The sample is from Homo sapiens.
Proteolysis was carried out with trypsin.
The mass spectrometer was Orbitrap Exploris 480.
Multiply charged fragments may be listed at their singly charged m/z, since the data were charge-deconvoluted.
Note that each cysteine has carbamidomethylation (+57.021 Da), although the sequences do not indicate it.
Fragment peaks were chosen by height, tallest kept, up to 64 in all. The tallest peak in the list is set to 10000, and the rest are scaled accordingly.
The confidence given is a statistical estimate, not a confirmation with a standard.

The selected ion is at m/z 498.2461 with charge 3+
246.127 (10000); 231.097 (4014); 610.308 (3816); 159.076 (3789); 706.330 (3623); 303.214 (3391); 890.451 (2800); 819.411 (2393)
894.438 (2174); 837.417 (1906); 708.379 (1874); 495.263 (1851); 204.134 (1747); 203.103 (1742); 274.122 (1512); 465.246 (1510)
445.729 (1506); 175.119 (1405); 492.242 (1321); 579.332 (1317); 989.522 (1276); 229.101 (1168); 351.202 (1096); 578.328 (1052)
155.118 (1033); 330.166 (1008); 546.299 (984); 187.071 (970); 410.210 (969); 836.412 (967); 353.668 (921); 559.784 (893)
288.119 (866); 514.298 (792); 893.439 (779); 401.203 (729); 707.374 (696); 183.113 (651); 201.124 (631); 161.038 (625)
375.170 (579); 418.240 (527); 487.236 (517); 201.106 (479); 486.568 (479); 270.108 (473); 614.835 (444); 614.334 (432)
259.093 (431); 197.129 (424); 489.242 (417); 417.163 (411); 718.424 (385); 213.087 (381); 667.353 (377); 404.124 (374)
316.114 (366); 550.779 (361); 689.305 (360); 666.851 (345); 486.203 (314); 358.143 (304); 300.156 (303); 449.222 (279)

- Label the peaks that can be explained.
  175.119 -> y1 +R, 303.214 -> y2 +K, 418.240 -> y3 +D, 546.299 -> y4 +Q, 706.330 -> y5 +C, 353.668 -> y5++, 819.411 -> y6 +L, 410.210 -> y6++, 890.451 -> y7 +A, 445.729 -> y7++, 989.522 -> y8 +V, 495.263 -> y8++, 559.784 -> y9++ +E, 610.308 -> y10++ +T, 666.851 -> y11++ +L, 274.122 -> b2 +CL, 375.170 -> b3 +T, 689.305 -> y5-NH3, 401.203 -> y6-H2O++, 550.779 -> y9-H2O++, 486.203 -> b4-H2O, 246.127 -> a2, 492.242 -> parent-H2O+++, 203.103 -> int TE-CO, 213.087 -> int TE-H2O, 231.097 -> int TE, 300.156 -> int EVA, 330.166 -> int TEV, 404.124 -> int CQD, 667.353 -> y11++ 13C

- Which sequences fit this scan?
  CLTEVALCQDKR
Posterior probability: 0.99

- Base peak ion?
  mz=246.127; ion=a2; description=the first 2 residues (CL), charge 1+, minus CO

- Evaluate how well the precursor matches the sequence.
  Against the calculated m/z of 498.2464, the error is -0.6 ppm.